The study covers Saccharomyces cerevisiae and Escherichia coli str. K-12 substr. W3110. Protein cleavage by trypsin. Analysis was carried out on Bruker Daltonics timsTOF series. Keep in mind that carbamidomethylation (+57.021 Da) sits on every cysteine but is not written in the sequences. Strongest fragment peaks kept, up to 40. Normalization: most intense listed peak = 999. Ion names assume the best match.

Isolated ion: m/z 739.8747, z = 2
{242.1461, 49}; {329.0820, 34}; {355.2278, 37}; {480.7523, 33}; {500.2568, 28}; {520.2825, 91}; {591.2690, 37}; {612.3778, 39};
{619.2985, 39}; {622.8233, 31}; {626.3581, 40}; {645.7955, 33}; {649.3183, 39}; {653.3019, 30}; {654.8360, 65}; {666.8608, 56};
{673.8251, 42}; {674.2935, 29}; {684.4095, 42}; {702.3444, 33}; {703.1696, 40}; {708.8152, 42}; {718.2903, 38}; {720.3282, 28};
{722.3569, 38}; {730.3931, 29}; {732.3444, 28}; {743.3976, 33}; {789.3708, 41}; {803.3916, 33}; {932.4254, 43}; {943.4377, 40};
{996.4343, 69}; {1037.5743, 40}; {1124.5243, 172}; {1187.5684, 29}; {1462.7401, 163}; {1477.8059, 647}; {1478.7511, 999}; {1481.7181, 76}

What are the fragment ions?
y4+ (520.2825), y5+ +E (649.3183), y8+ +EAM(+15.99) (996.4343), y9+ +K (1124.5243), y10++ +L (619.2985), y11++ +A (654.8360), b3+ +AVA (242.1461), b4+ +L (355.2278), b6+ +KE (612.3778), y7-CH4SO+ (803.3916), prec+ (1478.7511)

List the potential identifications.
AVALKEAM(+15.99)EPEFK
Estimated probability: 0.99
Other candidates: none close

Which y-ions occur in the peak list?
y4, y5, y8, y9, y10 and y11.

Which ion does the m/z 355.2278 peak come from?
The annotation at m/z 355.2278 is b4+, which stands for the first 4 residues (AVAL), charge 1+.